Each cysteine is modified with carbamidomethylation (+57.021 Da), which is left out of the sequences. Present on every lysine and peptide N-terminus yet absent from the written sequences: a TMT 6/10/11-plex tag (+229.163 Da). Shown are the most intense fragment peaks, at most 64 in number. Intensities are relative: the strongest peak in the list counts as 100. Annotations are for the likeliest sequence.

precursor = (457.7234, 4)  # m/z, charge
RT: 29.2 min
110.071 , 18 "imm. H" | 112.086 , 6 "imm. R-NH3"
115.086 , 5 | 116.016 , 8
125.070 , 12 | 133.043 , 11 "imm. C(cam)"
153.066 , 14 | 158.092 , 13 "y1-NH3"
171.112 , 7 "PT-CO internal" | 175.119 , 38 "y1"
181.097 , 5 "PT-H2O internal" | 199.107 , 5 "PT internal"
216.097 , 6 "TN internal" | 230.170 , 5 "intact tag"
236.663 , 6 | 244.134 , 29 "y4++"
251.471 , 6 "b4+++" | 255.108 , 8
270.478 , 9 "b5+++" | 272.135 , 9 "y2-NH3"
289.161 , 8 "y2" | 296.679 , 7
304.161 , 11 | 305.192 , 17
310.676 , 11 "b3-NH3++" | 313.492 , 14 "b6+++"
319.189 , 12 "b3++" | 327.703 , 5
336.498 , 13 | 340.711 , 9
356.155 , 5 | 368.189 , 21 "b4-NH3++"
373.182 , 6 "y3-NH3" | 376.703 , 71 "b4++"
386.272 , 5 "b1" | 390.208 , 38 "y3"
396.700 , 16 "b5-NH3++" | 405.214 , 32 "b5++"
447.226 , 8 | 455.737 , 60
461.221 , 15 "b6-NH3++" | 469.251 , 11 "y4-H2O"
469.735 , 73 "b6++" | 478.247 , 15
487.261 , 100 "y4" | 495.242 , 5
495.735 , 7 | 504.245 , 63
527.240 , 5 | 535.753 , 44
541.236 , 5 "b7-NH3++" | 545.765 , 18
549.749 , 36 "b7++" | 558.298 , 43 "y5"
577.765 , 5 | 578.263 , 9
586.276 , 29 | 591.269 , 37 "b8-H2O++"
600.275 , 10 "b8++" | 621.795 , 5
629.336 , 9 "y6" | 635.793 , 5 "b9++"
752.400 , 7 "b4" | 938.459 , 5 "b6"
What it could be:
* RNHDGECTAAPTNR	0.99
PTMs: only the fixed ones; Chemical formula: C69[13C]4H119N26[15N]O26S; Error: +0.0 ppm; Cleavages seen: 12 of 13; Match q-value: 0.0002; Protein match: Nuclear pore complex protein Nup160 (NUP160, Q12769); Species: Homo sapiens; Stretches of unproven order: N2-H3

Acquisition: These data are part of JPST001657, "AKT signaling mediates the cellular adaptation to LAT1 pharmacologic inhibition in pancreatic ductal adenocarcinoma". Biological source: Homo sapiens. Sample conditions: strain: MIA PaCa-2; material: cells. Enzyme: trypsin. The mass spectrometer was Q Exactive.